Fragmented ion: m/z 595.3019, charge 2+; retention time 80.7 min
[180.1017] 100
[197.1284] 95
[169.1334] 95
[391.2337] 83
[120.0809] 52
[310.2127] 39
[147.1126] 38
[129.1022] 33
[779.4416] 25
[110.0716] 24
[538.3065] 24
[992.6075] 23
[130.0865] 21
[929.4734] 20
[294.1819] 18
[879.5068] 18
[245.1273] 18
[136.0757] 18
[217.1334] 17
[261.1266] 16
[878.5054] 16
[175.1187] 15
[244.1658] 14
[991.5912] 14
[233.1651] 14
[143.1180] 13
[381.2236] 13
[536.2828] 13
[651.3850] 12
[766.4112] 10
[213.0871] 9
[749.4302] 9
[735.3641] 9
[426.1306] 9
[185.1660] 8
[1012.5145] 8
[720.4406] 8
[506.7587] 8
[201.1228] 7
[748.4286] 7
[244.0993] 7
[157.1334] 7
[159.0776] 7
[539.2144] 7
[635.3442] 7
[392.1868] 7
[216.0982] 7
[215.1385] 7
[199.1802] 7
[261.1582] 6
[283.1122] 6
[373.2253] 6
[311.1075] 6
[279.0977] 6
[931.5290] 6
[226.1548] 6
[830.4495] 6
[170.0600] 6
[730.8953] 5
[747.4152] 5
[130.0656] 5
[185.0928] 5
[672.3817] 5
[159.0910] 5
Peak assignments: y1 +K 147.1126, y2 +F 294.1819, y3 +P 391.2337, y4 +F 538.3065, y5 +I 651.3850, y6 +D 766.4112, y7 +Y 929.4734, b2 +IM(+15.99) 261.1266, b4 +YD 539.2144, y1-H2O 129.1022, y1-NH3 130.0865, y3-H2O 373.2253, y8-CH4SO 1012.5145, b2-CH4SO 197.1284, internal-M(+15.99)YD 426.1306, imm. F 120.0809, imm. Y 136.0757
Peptide: IM(+15.99)YDIFPFK
Chance of being right: 0.99
Not ruled out: nothing close
Explained intensity: 41%
Bonds covered: 7 of 8
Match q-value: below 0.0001

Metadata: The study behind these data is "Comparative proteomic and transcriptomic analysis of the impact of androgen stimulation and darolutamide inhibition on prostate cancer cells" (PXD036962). The sample originates from Homo sapiens. The sample: strain: VCaP; material: prostate cancer cell line. The enzyme used for digestion was trypsin. Instrument: Q Exactive Plus (fragmentation by HCD).